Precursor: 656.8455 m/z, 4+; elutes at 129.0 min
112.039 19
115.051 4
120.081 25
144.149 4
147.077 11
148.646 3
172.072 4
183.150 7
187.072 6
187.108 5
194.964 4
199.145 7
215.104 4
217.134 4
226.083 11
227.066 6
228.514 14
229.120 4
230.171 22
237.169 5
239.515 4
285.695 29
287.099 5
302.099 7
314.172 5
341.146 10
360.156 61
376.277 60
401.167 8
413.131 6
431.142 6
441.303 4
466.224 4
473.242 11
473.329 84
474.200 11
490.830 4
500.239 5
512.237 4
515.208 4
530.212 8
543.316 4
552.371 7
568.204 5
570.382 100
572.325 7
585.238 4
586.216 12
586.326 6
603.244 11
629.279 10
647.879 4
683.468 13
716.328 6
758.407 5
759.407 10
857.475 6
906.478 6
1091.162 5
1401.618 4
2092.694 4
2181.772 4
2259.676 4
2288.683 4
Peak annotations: y1 +K[+229.1629] = 376.277; y2 +P = 473.329; y2++ = 237.169; y3 +P = 570.382; y3++ = 285.695; y4 +L = 683.468; y6++ +VV = 441.303; b3 +[+42.0106]-SNP = 341.146; b5 +FD = 603.244; b6 +L = 716.328; y3-H2O = 552.371; b2-H2O = 226.083; b2-NH3 = 227.066; b5-NH3 = 586.216; internal GN = 172.072; internal DA = 187.072; internal DV-CO = 187.108; internal VV = 199.145; internal DV = 215.104; internal DL = 229.120; internal GND = 287.099; internal DAD = 302.099; internal DVV = 314.172; internal PFD = 360.156; internal DADV = 401.167; internal EDAD = 431.142; internal PFDL = 473.242; internal NPFD = 474.200; internal PFDLL = 586.326; immonium F = 120.081; intact tag = 230.171
Best hit: [+42.0106]-SNPFDLLGNDVEDADVVVLPPK[+229.1629]
Match confidence: highly likely
Alternative assignments: -
Modified residues: acetylation on the N-terminus and a TMT 6/10/11-plex tag on K22; Elemental formula: C115[13C]4H187N26[15N]O39; Calculated mass: 2623.3584 Da; Intensity explained: 74%; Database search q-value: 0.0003; Protein match: Suppressor protein STM1 (STM1, P39015); Position in protein: 2-23; Organism: Saccharomyces cerevisiae; Neutral mass: 2623.353 Da

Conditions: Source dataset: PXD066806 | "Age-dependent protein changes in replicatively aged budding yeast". Species: Saccharomyces cerevisiae. Experimental condition: strain: BY4743 (diploid); material: isolated nuclei. Proteins were digested with trypsin. Mass spectrometer: Q Exactive.